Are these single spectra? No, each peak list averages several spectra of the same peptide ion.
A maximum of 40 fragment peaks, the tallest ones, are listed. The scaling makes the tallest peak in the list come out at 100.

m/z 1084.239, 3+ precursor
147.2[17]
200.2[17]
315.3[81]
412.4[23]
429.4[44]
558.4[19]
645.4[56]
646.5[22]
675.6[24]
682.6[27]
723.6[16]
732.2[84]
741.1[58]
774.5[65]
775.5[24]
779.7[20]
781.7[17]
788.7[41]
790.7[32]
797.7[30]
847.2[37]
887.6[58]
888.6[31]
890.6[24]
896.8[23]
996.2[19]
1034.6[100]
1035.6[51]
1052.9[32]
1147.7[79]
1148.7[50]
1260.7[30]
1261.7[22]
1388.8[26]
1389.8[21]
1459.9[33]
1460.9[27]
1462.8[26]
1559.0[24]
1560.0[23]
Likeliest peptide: IVC[Carbamidomethyl]IHGPITDDTASLVVAQLLFLESENPAK - firm, 99%
Explained intensity: 85%
Cleavages seen: 16 of 29
Ions assigned:
147.2,y1
200.2,y2-H2O
315.3,y3
412.4,y4-NH3
429.4,y4
558.4,y5
645.4,y6
646.5,y6 13C
741.1,b14²⁺
774.5,y7
775.5,y7 13C
788.7,b15-H2O²⁺
797.7,b15²⁺
847.2,b16²⁺
887.6,y8
888.6,y8 13C
890.6,b8
896.8,b17²⁺
996.2,b19²⁺
1034.6,y9
1035.6,y9 13C
1052.9,b20²⁺
1147.7,y10
1148.7,y10 13C
1260.7,y11
1261.7,y11 13C
1388.8,y12
1389.8,y12 13C
1459.9,y13
1460.9,y13 13C
1462.8,b14-H2O
1559.0,y14
1560.0,y14 13C

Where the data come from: Species: Zea mays. Fragmentation was carried out by HCD. MS2 resolution: low (0.5 m/z tolerance).